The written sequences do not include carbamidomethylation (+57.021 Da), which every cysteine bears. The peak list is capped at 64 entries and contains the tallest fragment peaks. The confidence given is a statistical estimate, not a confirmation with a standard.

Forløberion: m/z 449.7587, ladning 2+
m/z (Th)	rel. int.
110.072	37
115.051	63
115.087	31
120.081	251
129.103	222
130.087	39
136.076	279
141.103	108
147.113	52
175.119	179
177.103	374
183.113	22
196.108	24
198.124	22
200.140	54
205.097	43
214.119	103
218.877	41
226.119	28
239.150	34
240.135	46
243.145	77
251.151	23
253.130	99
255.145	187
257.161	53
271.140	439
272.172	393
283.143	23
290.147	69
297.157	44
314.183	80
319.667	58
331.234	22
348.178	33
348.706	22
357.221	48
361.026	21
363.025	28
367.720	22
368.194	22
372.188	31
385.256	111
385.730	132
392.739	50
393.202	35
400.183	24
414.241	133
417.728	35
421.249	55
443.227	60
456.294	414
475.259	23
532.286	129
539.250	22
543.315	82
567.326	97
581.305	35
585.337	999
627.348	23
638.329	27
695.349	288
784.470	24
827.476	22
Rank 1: AK(+114.04)EALPR, probability 99%
PTMs: a diglycine remnant of ubiquitin on K2 | Elemental formula: C38H67N13O12 | Calculated monoisotopic mass: 897.5032 Da | Mass error: -0.4 ppm | Matched intensity: 42% | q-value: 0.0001 | Measured neutral mass: 897.503 Da
Peak assignments: 175.119 -> y1 | 272.172 -> y2 | 385.256 -> y3 | 456.294 -> y4 | 585.337 -> y5 | 827.476 -> y6 | 414.241 -> y6^2+ | 314.183 -> b2 | 443.227 -> b3 | 627.348 -> b5 | 255.145 -> y2-NH3 | 567.326 -> y5-H2O | 297.157 -> b2-NH3 | 372.188 -> internal-K(+114.04)E

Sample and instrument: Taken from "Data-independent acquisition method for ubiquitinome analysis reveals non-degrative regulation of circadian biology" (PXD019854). Biological source: Homo sapiens. The peptides result from digestion with trypsin. Instrument: Q Exactive; fragmentation: HCD.